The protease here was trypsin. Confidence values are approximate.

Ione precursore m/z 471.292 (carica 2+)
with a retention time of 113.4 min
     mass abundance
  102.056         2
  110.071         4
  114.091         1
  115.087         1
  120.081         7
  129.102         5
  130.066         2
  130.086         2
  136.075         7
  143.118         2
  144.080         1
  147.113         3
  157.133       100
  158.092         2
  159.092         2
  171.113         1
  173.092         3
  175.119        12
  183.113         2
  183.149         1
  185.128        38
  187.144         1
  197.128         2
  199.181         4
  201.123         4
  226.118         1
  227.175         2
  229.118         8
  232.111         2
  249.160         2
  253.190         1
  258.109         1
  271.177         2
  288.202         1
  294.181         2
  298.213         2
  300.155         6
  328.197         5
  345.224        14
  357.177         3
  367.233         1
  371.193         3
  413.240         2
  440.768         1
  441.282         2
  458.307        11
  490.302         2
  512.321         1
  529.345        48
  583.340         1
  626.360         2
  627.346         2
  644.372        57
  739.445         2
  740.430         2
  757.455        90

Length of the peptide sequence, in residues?
Its length is 9 residues.

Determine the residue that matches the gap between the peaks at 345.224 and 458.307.
A gap of 113.083 fits leucine or isoleucine (L/I), residue mass 113.084.

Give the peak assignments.
143.118  internal LG-CO
157.133  a2
158.092  y1-NH3
171.113  internal LG
175.119  y1
185.128  b2
199.181  internal IL-CO
201.123  internal LD-CO
227.175  internal IL
229.118  internal LD
271.177  y2-NH3
288.202  y2
298.213  b3
300.155  internal LDA
328.197  y3-NH3
345.224  y3
357.177  internal DALG
413.240  b4
441.282  y4-NH3
458.307  y4
512.321  y5-NH3
529.345  y5
626.360  y6-H2O
627.346  y6-NH3
644.372  y6
739.445  y7-H2O
740.430  y7-NH3
757.455  y7

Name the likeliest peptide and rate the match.
AILDALGLR (prob. 0.99)